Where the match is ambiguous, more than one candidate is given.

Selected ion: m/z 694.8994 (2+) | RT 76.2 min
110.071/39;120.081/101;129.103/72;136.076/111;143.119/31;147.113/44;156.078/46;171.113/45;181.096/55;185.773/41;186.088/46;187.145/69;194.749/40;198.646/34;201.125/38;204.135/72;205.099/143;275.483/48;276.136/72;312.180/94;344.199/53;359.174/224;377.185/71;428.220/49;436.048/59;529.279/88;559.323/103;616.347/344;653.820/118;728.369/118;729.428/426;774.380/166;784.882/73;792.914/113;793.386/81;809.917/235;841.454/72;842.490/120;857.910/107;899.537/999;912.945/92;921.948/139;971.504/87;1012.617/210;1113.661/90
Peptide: FGATIGIIGGGQLGK
Certainty: 0.99
PTMs: none
Mass error: +1.4 ppm
Share of listed intensity explained: 58%
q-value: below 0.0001
Source protein: N5-carboxyaminoimidazole ribonucleotide synthase (purK, Q99V32)
Residues: 8-22
Taxon: Staphylococcus aureus
Neutral mass: 1387.784 Da
Peaks accounted for: 147.113 (y1), 204.135 (y2), 559.323 (y6), 616.347 (y7), 729.428 (y8), 899.537 (y10), 1012.617 (y11), 1113.661 (y12), 205.099 (b2), 276.136 (b3), 377.185 (b4), 129.103 (y1-H2O), 359.174 (b4-H2O), 529.279 (b6-H2O), 143.119 (internal IG-CO), 171.113 (internal IG), 186.088 (internal GQ), 120.081 (F immonium)

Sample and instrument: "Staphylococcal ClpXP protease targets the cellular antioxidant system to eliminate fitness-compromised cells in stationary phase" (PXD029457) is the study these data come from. The material is from Staphylococcus aureus. The digesting enzyme was trypsin. MS instrument: Orbitrap Fusion Lumos.